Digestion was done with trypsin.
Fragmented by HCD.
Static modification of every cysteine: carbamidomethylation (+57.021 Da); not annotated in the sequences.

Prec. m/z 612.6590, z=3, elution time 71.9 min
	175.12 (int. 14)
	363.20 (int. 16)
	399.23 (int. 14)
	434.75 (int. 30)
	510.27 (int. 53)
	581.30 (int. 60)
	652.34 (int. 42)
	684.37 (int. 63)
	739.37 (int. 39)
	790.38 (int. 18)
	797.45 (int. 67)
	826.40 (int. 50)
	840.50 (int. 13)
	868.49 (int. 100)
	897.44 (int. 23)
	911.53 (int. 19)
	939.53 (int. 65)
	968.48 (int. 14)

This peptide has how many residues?
17 amino acid residues.

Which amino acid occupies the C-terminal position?
R, that is, arginine.

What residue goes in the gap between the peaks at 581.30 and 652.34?
Taking the difference yields 71.04, in agreement with alanine (A), residue mass 71.04.

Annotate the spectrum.
175.12 y1 | 363.20 y3 | 399.23 b6++ | 434.75 b7++ | 510.27 y4 | 581.30 y5 | 652.34 y6 | 684.37 b5 | 739.37 y7 | 797.45 b6 | 826.40 y8 | 840.50 a7 | 868.49 b7 | 897.44 y9 | 911.53 a8 | 939.53 b8 | 968.48 y10

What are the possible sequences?
[Carbamyl]-LLREELAAASSAAFSTR
How sure: confident

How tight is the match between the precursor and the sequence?
Calculated m/z: 612.6585; error: +0.8 ppm.

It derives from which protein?
Serine/threonine-protein kinase N1 (PKN1, Q16512), residues 287 to 303.

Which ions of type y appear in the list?
y1, y3, y4, y5, y6, y7, y8, y9 and y10.